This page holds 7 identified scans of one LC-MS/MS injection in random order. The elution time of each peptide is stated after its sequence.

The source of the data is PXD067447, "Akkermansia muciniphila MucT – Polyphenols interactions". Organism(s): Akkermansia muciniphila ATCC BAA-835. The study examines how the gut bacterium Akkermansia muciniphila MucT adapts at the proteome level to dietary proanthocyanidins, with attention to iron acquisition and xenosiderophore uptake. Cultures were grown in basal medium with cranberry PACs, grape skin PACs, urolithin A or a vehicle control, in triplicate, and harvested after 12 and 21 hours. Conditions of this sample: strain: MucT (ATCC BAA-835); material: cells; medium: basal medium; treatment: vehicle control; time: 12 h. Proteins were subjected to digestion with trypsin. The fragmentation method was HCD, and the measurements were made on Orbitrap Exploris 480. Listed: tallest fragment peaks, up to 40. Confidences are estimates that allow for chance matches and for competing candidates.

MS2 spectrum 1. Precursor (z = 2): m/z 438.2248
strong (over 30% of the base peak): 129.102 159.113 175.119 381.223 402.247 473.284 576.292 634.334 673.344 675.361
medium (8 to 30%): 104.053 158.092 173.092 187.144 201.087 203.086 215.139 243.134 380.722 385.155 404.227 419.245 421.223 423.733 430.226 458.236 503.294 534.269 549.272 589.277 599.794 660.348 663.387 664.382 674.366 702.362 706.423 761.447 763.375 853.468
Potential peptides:
  EAVCAGIGR (99%)
Explained peaks: 175.119 y1 | 402.247 y4 | 473.284 y5 | 576.292 y6 | 675.361 y7 | 201.087 b2 | 158.092 y1-NH3 | 385.155 b4-H2O | 173.092 a2
Eluted at 15.3 min

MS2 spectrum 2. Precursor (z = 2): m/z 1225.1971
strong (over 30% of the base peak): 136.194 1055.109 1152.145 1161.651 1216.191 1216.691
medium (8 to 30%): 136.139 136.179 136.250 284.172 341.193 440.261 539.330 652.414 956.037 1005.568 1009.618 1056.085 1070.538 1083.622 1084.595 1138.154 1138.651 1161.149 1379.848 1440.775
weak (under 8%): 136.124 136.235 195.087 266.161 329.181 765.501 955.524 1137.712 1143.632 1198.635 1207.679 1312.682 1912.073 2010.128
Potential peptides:
  SIQWLGNRDKNKPFLLVVGHK (99%)
Explained peaks: 284.172 y2 | 341.193 y3 | 440.261 y4 | 539.330 y5 | 652.414 y6 | 765.501 y7 | 1009.618 y9 | 1137.712 y10 | 1379.848 y12 | 329.181 b3 | 955.524 b8 | 1070.538 b9 | 1198.635 b10 | 1312.682 b11 | 1440.775 b12 | 956.037 b16^2 | 2010.128 b17 | 1005.568 b17^2 | 1055.109 b18^2 | 1083.622 b19^2 | 1152.145 b20^2 | 266.161 y2-H2O | 1143.632 b20-NH3^2 | 1216.191 prec-H2O^2 | 1216.691 prec-NH3^2 | 195.087 int GH
Eluted at 28.2 min

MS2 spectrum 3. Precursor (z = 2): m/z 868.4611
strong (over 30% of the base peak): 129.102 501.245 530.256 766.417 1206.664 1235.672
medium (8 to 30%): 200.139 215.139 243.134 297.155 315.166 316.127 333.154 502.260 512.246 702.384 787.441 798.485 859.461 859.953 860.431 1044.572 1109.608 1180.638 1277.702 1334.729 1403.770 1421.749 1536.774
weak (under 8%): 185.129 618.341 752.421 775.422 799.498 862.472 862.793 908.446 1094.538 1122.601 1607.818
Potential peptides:
  KADSGAPPLRELPAQW (99%)
Explained peaks: 333.154 y2 | 501.245 y4 | 1109.608 y9 | 1206.664 y10 | 1277.702 y11 | 1334.729 y12 | 1421.749 y13 | 1536.774 y14 | 1607.818 y15 | 200.139 b2 | 315.166 b3 | 530.256 b6 | 1122.601 b11 | 1235.672 b12 | 618.341 b12^2 | 1403.770 b14 | 702.384 b14^2 | 766.417 b15^2 | 316.127 y2-NH3 | 297.155 b3-H2O | 512.246 b6-H2O | 502.260 a6 | 859.461 prec-H2O^2 | 859.953 prec-NH3^2 | 215.139 int EL-CO | 243.134 int EL
Eluted at 30.0 min

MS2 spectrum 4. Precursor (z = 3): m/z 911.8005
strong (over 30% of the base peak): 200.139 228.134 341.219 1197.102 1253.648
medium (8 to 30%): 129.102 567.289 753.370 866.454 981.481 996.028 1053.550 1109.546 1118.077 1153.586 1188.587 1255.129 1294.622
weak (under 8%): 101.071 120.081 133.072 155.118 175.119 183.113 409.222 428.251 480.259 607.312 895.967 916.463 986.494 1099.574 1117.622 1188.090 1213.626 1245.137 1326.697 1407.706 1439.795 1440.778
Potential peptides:
  NLISAEDTVRNLLGQQDLWSAYAR (90%)
Explained peaks: 175.119 y1 | 409.222 y3 | 480.259 y4 | 567.289 y5 | 753.370 y6 | 866.454 y7 | 981.481 y8 | 1109.546 y9 | 1294.622 y11 | 1407.706 y12 | 895.967 y15^2 | 996.028 y17^2 | 1053.550 y18^2 | 1118.077 y19^2 | 1153.586 y20^2 | 1197.102 y21^2 | 1253.648 y22^2 | 228.134 b2 | 341.219 b3 | 428.251 b4 | 1099.574 b10 | 1213.626 b11 | 607.312 b11^2 | 1326.697 b12 | 1439.795 b13 | 1188.090 y21-H2O^2 | 1188.587 y21-NH3^2 | 1245.137 y22-NH3^2 | 200.139 a2 | 101.071 imm. Q
Eluted at 49.5 min

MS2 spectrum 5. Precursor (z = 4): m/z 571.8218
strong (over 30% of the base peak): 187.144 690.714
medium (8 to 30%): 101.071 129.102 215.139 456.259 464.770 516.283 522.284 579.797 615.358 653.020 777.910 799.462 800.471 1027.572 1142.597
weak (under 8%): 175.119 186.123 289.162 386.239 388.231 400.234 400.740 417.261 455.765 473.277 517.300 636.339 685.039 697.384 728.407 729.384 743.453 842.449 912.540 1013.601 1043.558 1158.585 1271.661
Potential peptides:
  TILFRVPWIDDQGKVQVNR (99%)
Explained peaks: 175.119 y1 | 289.162 y2 | 388.231 y3 | 615.358 y5 | 743.453 y6 | 800.471 y7 | 400.740 y7^2 | 464.770 y8^2 | 1043.558 y9 | 522.284 y9^2 | 1158.585 y10 | 579.797 y10^2 | 1271.661 y11 | 636.339 y11^2 | 729.384 y12^2 | 777.910 y13^2 | 653.020 y16^3 | 690.714 y17^3 | 728.407 y18^3 | 215.139 b2 | 1013.601 b8 | 456.259 y8-NH3^2 | 187.144 a2 | 186.123 int GK | 417.261 int LFR | 101.071 imm. Q
Eluted at 37.2 min

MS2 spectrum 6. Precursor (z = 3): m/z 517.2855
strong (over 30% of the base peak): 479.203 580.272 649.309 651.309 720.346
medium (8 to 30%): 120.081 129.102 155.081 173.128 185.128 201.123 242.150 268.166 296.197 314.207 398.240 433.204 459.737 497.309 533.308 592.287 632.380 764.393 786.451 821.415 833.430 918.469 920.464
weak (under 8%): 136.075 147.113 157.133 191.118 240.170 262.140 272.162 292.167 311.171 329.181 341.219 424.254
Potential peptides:
  YKVAAVPGIAFGNDK (99%)
Explained peaks: 147.113 y1 | 262.140 y2 | 433.204 y4 | 580.272 y5 | 651.309 y6 | 764.393 y7 | 821.415 y8 | 918.469 y9 | 459.737 y9^2 | 292.167 b2 | 533.308 b5 | 632.380 b6 | 786.451 b8 | 129.102 y1-H2O | 242.150 int VAA | 268.166 int AVP | 341.219 int VAAV | 120.081 imm. F | 136.075 imm. Y
Another precursor seems to contribute: LSLAGIGCGSR (2+), giving 201.123 b2 | 314.207 b3 | 479.203 y5 | 592.287 y6 | 649.309 y7 | 720.346 y8 | 833.430 y9 | 920.464 y10
Eluted at 27.7 min

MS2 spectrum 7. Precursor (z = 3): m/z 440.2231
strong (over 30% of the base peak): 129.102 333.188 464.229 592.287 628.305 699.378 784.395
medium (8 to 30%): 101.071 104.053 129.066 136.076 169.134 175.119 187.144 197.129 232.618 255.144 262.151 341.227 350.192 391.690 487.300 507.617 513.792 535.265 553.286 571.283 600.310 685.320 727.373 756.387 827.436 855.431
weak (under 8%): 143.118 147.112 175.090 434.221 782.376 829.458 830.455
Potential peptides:
  AVRDEGVGAMASR (99%)
Explained peaks: 175.119 y1 | 262.151 y2 | 333.188 y3 | 464.229 y4 | 232.618 y4^2 | 535.265 y5 | 592.287 y6 | 571.283 b5 | 628.305 b6 | 727.373 b7 | 784.395 b8 | 855.431 b9 | 143.118 a2 | 600.310 a6 | 699.378 a7 | 827.436 a9 | 434.221 prec-H2O^3 | 101.071 int GA-CO | 129.066 int GA | 104.053 imm. M
Eluted at 11.9 min